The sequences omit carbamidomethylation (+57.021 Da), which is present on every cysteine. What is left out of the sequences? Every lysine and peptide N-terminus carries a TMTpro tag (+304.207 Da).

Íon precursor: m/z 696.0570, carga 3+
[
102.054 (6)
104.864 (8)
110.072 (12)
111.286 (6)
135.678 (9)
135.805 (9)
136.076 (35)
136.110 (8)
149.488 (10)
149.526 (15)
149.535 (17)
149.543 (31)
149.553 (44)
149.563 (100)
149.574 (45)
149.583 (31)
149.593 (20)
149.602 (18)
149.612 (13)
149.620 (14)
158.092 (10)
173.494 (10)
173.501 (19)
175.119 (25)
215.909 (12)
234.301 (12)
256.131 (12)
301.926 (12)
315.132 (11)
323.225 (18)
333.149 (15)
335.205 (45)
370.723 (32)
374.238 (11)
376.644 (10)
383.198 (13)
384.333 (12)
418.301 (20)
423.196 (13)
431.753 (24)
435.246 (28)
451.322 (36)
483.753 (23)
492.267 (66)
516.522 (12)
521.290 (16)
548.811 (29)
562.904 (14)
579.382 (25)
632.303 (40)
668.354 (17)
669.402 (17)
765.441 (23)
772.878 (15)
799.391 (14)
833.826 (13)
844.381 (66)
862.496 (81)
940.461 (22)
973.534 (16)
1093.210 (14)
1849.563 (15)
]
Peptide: IHNAENIQPGEQK, probability 99%
Modified residues: only the fixed ones; Calculated monoisotopic mass: 2085.1464 Da; Precursor error: +1.3 ppm; Backbone bonds with an ion: 10 of 12; Protein: Eukaryotic translation initiation factor 4 gamma 1 (Eif4g1, Q6NZJ6); Observed mass: 2085.149 Da
Peak identities: 862.50 = y5+ | 492.27 = b6++ | 335.21 = b3++ | 451.32 = y1+ | 370.72 = b4++ | 548.81 = b7++ | 435.25 = b5++ | 579.38 = y2+ | 431.75 = y5++ | 765.44 = y4+ | 483.75 = b6-NH3++ | 418.30 = b1+ | 669.40 = b3+ | 973.53 = y6-NH3+ | 110.07 = imm(H) | 315.13 = int. NAE | 102.05 = imm(E)

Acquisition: The sample derives from Mus musculus. The digesting enzyme was trypsin. Peptides were fragmented with HCD and the spectra were recorded on Orbitrap Fusion.